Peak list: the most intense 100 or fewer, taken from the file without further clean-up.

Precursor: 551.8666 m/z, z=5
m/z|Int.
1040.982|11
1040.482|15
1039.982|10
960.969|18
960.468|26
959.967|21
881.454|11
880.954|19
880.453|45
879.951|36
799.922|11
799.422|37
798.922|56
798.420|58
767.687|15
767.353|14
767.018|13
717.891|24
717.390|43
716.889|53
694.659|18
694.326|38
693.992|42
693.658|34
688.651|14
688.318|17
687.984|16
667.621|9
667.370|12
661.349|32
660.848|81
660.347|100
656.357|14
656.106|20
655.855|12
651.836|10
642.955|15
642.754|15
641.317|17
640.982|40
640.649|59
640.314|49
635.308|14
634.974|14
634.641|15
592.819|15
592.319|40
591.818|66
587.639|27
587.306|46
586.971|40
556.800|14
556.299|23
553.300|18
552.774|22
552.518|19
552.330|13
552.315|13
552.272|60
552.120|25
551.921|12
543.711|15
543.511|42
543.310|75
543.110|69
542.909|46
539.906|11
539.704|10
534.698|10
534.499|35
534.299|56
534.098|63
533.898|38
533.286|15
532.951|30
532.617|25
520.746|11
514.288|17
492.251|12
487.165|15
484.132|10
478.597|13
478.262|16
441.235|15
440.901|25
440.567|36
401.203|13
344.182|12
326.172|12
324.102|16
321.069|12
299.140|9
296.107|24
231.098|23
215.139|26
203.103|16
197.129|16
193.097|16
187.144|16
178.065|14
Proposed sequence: ITELGYC(cam)C(cam)YYIHAKMAQAHRNR
Probability correct: 0.99
Modifications: carbamidomethylation on C7 and carbamidomethylation on C8; Mass error: +0.9 ppm; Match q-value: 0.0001; Species: Drosophila melanogaster; Stretches of unproven order: I1-T2, M15-R22
What each peak is:
ion	m/z
a2	187.14
b2-18	197.13
internal-TE-28	203.10
b2	215.14
internal-TE	231.10
internal-YC(cam)-28	296.11
internal-C(cam)C(cam)	321.07
internal-YC(cam)	324.10
b3-18	326.17
b3	344.18
internal-TELG	401.20
y11^3	440.57
y11^3+i	440.90
y11^3+2i	441.24
y12^3	478.26
y12^3+i	478.60
internal-YC(cam)C(cam)	484.13
internal-C(cam)YY	487.17
y8^2	492.25
b5	514.29
y13^3	532.62
y13^3+i	532.95
y13^3+2i	533.29
y9^2	556.30
y9^2+i	556.80
y14^3	586.97
y14^3+i	587.31
y14^3+2i	587.64
y10^2	591.82
y10^2+i	592.32
y10^2+2i	592.82
y15^3	640.31
y15^3+i	640.65
y15^3+2i	640.98
y15^3+3i	641.32
y11-17^2	651.84
y11^2	660.35
y11^2+i	660.85
y11^2+2i	661.35
y16^3	693.66
y16^3+i	693.99
y16^3+2i	694.33
y16^3+3i	694.66
y12^2	716.89
y12^2+i	717.39
y12^2+2i	717.89
y18^3	767.02
y18^3+i	767.35
y18^3+2i	767.69
y13^2	798.42
y13^2+i	798.92
y13^2+2i	799.42
y13^2+3i	799.92
y14^2	879.95
y14^2+i	880.45
y14^2+2i	880.95
y14^2+3i	881.45
y15^2	959.97
y15^2+i	960.47
y15^2+2i	960.97
y16^2	1039.98
y16^2+i	1040.48
y16^2+2i	1040.98

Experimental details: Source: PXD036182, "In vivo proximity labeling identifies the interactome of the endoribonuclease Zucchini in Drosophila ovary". Species sampled: Drosophila melanogaster. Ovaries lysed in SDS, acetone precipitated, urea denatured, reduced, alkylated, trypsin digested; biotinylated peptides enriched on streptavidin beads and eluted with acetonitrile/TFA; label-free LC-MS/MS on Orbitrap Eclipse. Sample details: material: ovary; genotype: transgenic Zucchini-TurboID; treatment: bait: Zucchini-TurboID; extract: streptavidin-enriched biotinylated peptides. The enzyme used for digestion was trypsin. The instrument was Orbitrap Eclipse, and the fragmentation method was HCD.